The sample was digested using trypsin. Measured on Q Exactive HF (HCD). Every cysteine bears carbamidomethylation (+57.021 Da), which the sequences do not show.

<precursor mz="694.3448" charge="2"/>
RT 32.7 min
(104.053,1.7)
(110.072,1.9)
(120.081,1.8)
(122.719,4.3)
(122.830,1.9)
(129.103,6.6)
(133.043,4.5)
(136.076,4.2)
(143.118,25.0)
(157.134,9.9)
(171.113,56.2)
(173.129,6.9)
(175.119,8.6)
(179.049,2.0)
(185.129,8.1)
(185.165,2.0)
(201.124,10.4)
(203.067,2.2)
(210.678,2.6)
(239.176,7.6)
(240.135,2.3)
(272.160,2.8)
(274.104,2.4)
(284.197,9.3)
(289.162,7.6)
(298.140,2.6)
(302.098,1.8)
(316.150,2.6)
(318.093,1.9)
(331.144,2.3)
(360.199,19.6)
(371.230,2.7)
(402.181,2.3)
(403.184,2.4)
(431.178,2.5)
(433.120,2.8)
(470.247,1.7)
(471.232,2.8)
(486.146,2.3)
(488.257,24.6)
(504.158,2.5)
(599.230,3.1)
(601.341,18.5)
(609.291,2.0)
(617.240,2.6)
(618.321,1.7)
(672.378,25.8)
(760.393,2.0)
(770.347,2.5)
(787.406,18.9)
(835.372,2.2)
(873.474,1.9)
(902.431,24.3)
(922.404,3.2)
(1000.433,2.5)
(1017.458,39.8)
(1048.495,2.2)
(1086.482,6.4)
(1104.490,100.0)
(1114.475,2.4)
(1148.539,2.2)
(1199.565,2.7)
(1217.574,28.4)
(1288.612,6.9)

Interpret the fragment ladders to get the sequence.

At charge 2+, a precursor m/z of 694.3448 gives a neutral mass of 1386.675 Da.

For the y series, read from the C-terminus and start from water plus a proton (19.018):
y1 175.119: +156.101 = R
y2 289.162: +114.043 = N
y3 360.199: +71.037 = A
y4 488.257: +128.058 = Q
y5 601.341: +113.084 = L/I
y6 672.378: +71.037 = A
y7 787.406: +115.028 = D
y8 902.431: +115.025 = D
y9 1017.458: +115.027 = D
y10 1104.490: +87.032 = S
y11 1217.574: +113.084 = L/I
y12 1288.612: +71.038 = A
MH+ exceeds the last y ion by 99.07, corresponding to V

b ions, from the N-terminus, starting at a proton (1.007):
b2 171.113: +170.106 = possibly A + V, or G + L/I (order not shown)
b3 284.197: +113.084 = L/I
b4 371.230: +87.033 = S

The match is VALSDDDALQANR (calculated mass 1386.674 Da). The steps do not tell L from I, so the letters chosen there are not shown by the ladders.

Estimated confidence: confident
Matched peaks:
| m/z | ion |
|---|---|
| 143.118 | a2 |
| 157.134 | internal AL-CO |
| 171.113 | b2 |
| 173.129 | internal LS-CO |
| 175.119 | y1 |
| 185.129 | internal AL |
| 201.124 | internal LS |
| 203.067 | internal SD |
| 272.160 | internal ALS |
| 284.197 | b3 |
| 289.162 | y2 |
| 298.140 | internal LSD-H2O |
| 302.098 | internal DDA |
| 316.150 | internal LSD |
| 318.093 | internal SDD |
| 360.199 | y3 |
| 371.230 | b4 |
| 431.178 | internal LSDD |
| 433.120 | internal SDDD |
| 470.247 | y4-H2O |
| 471.232 | y4-NH3 |
| 488.257 | y4 |
| 601.341 | y5 |
| 609.291 | y11++ |
| 672.378 | y6 |
| 787.406 | y7 |
| 902.431 | y8 |
| 1000.433 | y9-NH3 |
| 1017.458 | y9 |
| 1086.482 | y10-H2O |
| 1104.490 | y10 |
| 1199.565 | y11-H2O |
| 1217.574 | y11 |
| 1288.612 | y12 |